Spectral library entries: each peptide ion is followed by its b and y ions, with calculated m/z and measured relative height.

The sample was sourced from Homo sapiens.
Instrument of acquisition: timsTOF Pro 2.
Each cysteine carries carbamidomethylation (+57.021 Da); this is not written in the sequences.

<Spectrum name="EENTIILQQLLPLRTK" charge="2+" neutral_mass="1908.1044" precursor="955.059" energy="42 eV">
<mz>373.14 474.18 587.27 614.40 700.35 727.48 840.57 1096.68 1182.64 1209.77 1322.85</mz>
<y>80 731 999 259 508 883 598 731 98 856 89</y>
<ann>"b3" "b4" "b5" "y5" "b6" "y6" "y7" "y9" "b10" "y10" "y11"</ann>
</Spectrum>

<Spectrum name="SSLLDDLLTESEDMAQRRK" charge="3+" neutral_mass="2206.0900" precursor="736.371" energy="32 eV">
<mz>288.16 401.24 516.27 517.26 560.78 631.29 675.83 732.37 744.38 788.91 846.42 857.46 903.94 958.51 960.48 1017.02 1060.54</mz>
<y>310 301 249 188 392 27 285 334 258 434 295 179 999 167 583 386 197</y>
<ann>"b3" "b4" "b5" "y8++" "y9++" "b6" "y11++" "y12++" "b7" "y13++" "y14++" "b8" "y15++" "b9" "y16++" "y17++" "y18++"</ann>
</Spectrum>

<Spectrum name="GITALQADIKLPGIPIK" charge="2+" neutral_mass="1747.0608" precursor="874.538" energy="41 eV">
<mz>272.16 343.20 357.25 456.28 527.36 584.34 624.41 655.38 737.49 770.40 865.59 883.49 978.67 1011.58 1093.70 1124.67 1164.74 1221.72 1278.74 1292.79 1391.83 1476.91</mz>
<y>862 691 337 348 668 194 731 371 999 360 411 502 166 303 805 388 394 245 480 331 245 57</y>
<ann>"b3" "b4" "y3" "b5" "y5" "b6" "y6" "b7" "y7" "b8" "y8" "b9" "y9" "b10" "y10" "b11" "y11" "b12" "b13" "y12" "b14" "y14"</ann>
</Spectrum>

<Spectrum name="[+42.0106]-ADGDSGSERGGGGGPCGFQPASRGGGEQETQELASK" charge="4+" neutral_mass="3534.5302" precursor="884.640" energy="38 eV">
<mz>917.36 936.96 1010.49 1039.00 1088.42 1167.54</mz>
<y>794 439 616 803 476 999</y>
<ann>"b9" "y18++" "y19++" "y20++" "b12" "y22++"</ann>
</Spectrum>

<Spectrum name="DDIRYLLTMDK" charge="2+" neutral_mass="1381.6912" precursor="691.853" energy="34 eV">
<mz>393.18 494.23 500.25 607.31 663.31 776.39 883.46 889.48 990.53 1121.57 1236.59</mz>
<y>781 999 761 421 347 571 455 720 360 394 360</y>
<ann>"y3" "y4" "b4" "y5" "b5" "b6" "y7" "b7" "b8" "b9" "b10"</ann>
</Spectrum>

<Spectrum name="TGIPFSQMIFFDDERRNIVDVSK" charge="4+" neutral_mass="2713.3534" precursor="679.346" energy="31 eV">
<mz>272.16 333.21 608.34 665.86 870.44 926.98 992.50 1056.53 1100.05 1173.58 1215.68</mz>
<y>361 264 446 395 501 672 319 872 999 438 89</y>
<ann>"b3" "y3" "y10++" "y11++" "y14++" "y15++" "y16++" "y17++" "y18++" "y19++" "y10"</ann>
</Spectrum>

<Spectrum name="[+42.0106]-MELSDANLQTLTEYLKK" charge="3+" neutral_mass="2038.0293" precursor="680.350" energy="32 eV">
<mz>303.10 503.22 551.36 675.89 680.40 689.28 711.40 768.92 812.43 868.98 933.50 995.58 1123.64 1236.72</mz>
<y>999 484 468 277 397 976 666 634 571 587 888 484 857 555</y>
<ann>"b2" "b4" "y4" "y11++" "y5" "b6" "y12++" "y13++" "y14++" "y15++" "y16++" "y8" "y9" "y10"</ann>
</Spectrum>

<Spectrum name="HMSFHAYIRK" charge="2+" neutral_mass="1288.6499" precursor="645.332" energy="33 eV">
<mz>650.40 711.30 787.46 874.37 934.53 1021.56 1143.55 1152.60</mz>
<y>616 519 543 999 176 943 583 543</y>
<ann>"y5" "b6" "y6" "b7" "y7" "y8" "b9" "y9"</ann>
</Spectrum>

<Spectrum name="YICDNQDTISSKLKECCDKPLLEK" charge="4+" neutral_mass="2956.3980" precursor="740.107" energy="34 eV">
<mz>276.16 277.15 364.24 389.24 421.75 437.19 501.77 502.32 552.21 581.78 599.38 646.30 666.26 710.35 727.47 766.89 769.86 794.31 830.94 833.91 842.50 874.46 898.43 909.34 917.97 974.52 978.45 1002.53 1010.39 1025.04 1082.55 1115.97 1123.47 1146.58 1162.56 1180.02 1203.60 1228.55 1261.12 1291.60 1341.13 1341.63 1419.70 1532.78</mz>
<y>153 695 120 505 111 404 16 170 217 333 298 305 176 341 416 383 103 168 449 125 118 575 98 224 999 721 97 111 192 553 823 34 193 145 122 157 270 14 329 16 111 34 142 101</y>
<ann>"y2" "b2" "y6++" "y3" "y7++" "b3" "y8++" "y4" "b4" "y9++" "y5" "y10++" "b5" "y11++" "y6" "y12++" "b13++" "b6" "y13++" "b14++" "y7" "y14++" "b15++" "b7" "y15++" "y16++" "b16++" "y8" "b8" "y17++" "y18++" "b18++" "b9" "y19++" "y9" "b19++" "y20++" "b20++" "y21++" "y10" "y22++" "b22++" "y11" "y12"</ann>
</Spectrum>

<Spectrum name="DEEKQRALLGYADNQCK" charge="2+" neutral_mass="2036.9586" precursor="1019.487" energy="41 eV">
<mz>549.24 735.31 857.41 955.39 1068.48 1083.58 1489.73</mz>
<y>354 364 614 749 437 999 635</y>
<ann>"y4" "y6" "b7" "y8" "y9" "b9" "b13"</ann>
</Spectrum>

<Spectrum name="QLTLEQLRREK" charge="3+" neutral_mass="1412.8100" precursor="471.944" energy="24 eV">
<mz>415.25 432.26 479.78 536.32 585.32 586.84 643.38</mz>
<y>204 329 431 881 310 999 584</y>
<ann>"y6++" "y3" "y7++" "y8++" "b5" "y9++" "y10++"</ann>
</Spectrum>